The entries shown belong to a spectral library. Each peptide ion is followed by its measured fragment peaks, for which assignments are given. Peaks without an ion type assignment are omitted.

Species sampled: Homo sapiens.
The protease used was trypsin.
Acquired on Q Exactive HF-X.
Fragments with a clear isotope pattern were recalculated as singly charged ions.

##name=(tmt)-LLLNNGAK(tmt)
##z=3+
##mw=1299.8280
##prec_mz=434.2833
230.171: 54 cleaved tag;
315.260: 14 a1;
343.255: 59 b1;
359.252: 2 y1-NH3;
376.277: 100 y1;
428.345: 9 a2;
447.314: 23 y2;
456.340: 87 b2;
487.304: 3 y3-NH3;
504.336: 21 y3;
541.429: 3 a3;
569.424: 14 b3;
601.353: 6 y4-NH3;
618.379: 3 y4;
683.467: 8 b4
//
Confidence in the match: 0.99

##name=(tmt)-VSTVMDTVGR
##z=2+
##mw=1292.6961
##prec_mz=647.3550
104.053: 6 immonium M;
112.087: 6 immonium R-NH3;
158.093: 10 y1-NH3;
175.120: 34 y1;
215.115: 8 y2-NH3;
230.171: 100 cleaved tag;
232.141: 4 y2;
301.245: 16 a1;
329.239: 13 b1;
331.209: 3 y3;
416.272: 5 b2;
432.258: 36 y4;
489.321: 3 a3;
517.320: 9 b3;
616.390: 13 b4;
747.430: 5 b5;
862.458: 20 b6;
878.443: 3 y8;
963.506: 5 b7;
965.475: 13 y9;
1293.707: 56 precursor
//
Confidence in the match: 0.99

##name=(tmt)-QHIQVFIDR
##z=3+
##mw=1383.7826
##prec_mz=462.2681
101.071: 6 immonium Q;
110.072: 26 immonium H;
120.081: 21 immonium F;
158.093: 6 y1-NH3;
175.120: 35 y1;
230.171: 100 cleaved tag;
248.148: 8 b2++;
273.120: 5 y2-NH3;
358.230: 36 b1;
467.294: 14 a2;
495.289: 46 b2;
550.300: 14 y4;
608.373: 10 b3;
649.368: 11 y5;
736.432: 10 b4;
760.401: 9 y6-NH3;
777.428: 8 y6
//
Confidence in the match: 0.99

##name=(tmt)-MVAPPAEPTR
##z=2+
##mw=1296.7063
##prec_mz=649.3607
102.055: 4 immonium E;
112.087: 5 immonium R-NH3;
141.102: 4 internal-AP-CO;
158.093: 6 y1-NH3;
169.098: 7 internal-AP;
171.113: 7 internal-VA;
175.119: 43 y1;
181.097: 3 internal-PT-H2O;
195.113: 3 internal-PP;
199.108: 9 internal-PT;
230.171: 100 cleaved tag;
259.141: 11 y2-NH3;
266.151: 12 internal-APP;
298.141: 8 internal-PAE;
333.216: 31 a1;
356.194: 32 y3-NH3;
361.211: 77 b1;
373.220: 62 y3;
395.193: 37 internal-PPAE;
432.285: 17 a2;
460.280: 63 b2;
502.262: 3 y4;
503.324: 10 a3;
531.317: 82 b3;
593.294: 3 internal-PPAEPT;
628.370: 18 b4;
670.353: 10 y6;
750.379: 17 y7-NH3;
767.406: 43 y7;
768.465: 4 a6;
796.460: 8 b6;
838.444: 25 y8;
897.510: 3 a7;
925.504: 12 b7;
937.513: 23 y9;
1297.716: 77 precursor
//
Confidence in the match: 0.99

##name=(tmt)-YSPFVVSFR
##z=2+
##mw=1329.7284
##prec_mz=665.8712
112.087: 6 immonium R-NH3;
120.081: 22 immonium F;
136.076: 9 immonium Y;
158.093: 13 y1-NH3;
175.119: 49 y1;
230.171: 100 cleaved tag;
305.161: 7 y2-NH3;
322.188: 5 y2;
332.162: 12 internal-SPF;
344.198: 16 internal-PFV;
365.240: 18 a1;
392.194: 6 y3-NH3;
393.235: 24 b1;
409.220: 6 y3;
431.230: 9 internal-SPFV;
452.272: 9 a2;
480.267: 25 b2;
508.289: 5 y4;
696.394: 9 a4;
724.389: 38 b4;
795.462: 11 a5;
823.458: 25 b5;
851.481: 16 y7;
922.528: 7 b6;
938.512: 14 y8;
1009.562: 4 b7;
1330.742: 75 precursor
//
Confidence in the match: 0.99

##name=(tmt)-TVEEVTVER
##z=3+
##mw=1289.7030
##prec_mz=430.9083
102.055: 46 immonium E;
112.087: 5 immonium R-NH3;
158.093: 12 y1-NH3;
173.129: 29 internal-VT-CO;
175.119: 67 y1;
183.113: 11 internal-VT-H2O;
201.124: 19 internal-VT;
229.119: 6 internal-VE;
230.171: 100 cleaved tag;
287.136: 17 y2-NH3;
303.224: 13 a1;
304.162: 28 y2;
331.219: 55 b1;
402.292: 16 a2;
403.231: 35 y3;
412.276: 4 b2-H2O;
504.279: 83 y4;
531.335: 18 a3;
559.330: 73 b3;
603.348: 17 y5;
660.378: 25 a4;
688.373: 59 b4;
732.391: 5 y6
//
Confidence in the match: 0.99